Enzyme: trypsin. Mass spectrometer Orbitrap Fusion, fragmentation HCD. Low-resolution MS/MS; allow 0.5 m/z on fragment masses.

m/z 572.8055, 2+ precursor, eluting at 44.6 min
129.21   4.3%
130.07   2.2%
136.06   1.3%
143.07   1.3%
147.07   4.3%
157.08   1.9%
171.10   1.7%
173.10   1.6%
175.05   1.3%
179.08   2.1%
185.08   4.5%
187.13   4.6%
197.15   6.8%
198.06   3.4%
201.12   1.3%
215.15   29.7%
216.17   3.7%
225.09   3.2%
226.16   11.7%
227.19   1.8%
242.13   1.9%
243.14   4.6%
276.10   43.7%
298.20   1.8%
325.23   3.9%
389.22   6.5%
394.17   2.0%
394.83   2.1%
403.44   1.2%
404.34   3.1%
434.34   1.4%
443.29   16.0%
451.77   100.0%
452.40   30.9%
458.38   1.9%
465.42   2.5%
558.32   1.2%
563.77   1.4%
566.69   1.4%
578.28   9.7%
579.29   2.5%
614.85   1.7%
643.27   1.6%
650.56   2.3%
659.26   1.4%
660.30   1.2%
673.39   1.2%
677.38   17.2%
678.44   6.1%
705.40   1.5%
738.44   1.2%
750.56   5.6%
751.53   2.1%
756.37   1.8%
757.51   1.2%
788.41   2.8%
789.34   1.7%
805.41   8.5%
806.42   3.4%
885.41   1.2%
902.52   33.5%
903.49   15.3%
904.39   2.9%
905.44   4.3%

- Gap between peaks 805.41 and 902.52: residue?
  That is a gap of 97.11, so it matches proline (P) (residue mass 97.05).

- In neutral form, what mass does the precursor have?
  The calculation (m/z − 1.00728) × 2 returns 1143.596 Da.

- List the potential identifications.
  1. EIPQVC[Propionamide]GSLK | 90%

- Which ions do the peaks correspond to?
  147.07 y1
404.34 y4
578.28 y5
677.38 y6
805.41 y7
902.52 y8
451.77 y8++
788.41 y7-NH3
225.09 b2-H2O
215.15 a2
579.29 y5 isotope
678.44 y6 isotope
789.34 y7-NH3 isotope
806.42 y7 isotope
903.49 y8 isotope

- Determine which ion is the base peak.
  The ion at m/z 451.77 is y8++, corresponding to the last 8 residues (PQVCGSLK), charge 2+.

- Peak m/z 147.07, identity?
  The peak at m/z 147.07 is assigned to y1, which represents the last residue (K), charge 1+.

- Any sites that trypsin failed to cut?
  No missed cleavages.

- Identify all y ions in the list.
  y1, y4, y5, y6, y7 and y8.